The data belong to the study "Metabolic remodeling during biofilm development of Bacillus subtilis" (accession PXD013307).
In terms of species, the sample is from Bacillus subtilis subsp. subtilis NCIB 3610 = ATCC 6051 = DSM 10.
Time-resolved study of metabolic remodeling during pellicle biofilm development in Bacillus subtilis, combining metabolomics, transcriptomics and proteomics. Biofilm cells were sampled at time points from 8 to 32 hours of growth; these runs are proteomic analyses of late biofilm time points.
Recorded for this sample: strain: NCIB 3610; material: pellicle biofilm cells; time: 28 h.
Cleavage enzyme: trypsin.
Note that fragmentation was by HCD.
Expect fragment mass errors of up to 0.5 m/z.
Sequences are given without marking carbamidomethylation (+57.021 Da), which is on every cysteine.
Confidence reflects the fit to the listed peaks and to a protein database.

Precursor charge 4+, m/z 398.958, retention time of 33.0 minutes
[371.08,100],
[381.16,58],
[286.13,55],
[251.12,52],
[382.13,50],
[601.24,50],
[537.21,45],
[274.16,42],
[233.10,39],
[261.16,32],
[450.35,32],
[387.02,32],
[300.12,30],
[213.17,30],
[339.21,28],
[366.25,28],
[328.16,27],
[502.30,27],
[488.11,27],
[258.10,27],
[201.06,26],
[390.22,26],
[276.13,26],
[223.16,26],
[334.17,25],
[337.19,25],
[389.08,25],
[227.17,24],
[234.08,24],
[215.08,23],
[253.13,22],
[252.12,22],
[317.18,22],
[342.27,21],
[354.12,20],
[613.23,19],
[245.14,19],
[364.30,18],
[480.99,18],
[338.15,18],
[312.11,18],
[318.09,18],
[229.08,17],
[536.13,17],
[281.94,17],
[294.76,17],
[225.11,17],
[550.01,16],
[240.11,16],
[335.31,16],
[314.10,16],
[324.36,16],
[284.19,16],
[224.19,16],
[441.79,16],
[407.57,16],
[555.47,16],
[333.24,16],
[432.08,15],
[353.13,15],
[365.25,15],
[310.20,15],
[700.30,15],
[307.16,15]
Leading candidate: MLHLDENTHLIEK
Confidence: possible
Alternative assignments: MIHLDENTHLIEK (possible)
Leucine and isoleucine cannot be told apart here.
Fragment assignments, taking the likeliest candidate: 371.08 y6++, 450.35 y11+++, 502.30 y4, 276.13 y2, 389.08 y3, 245.14 b2, 550.01 y9++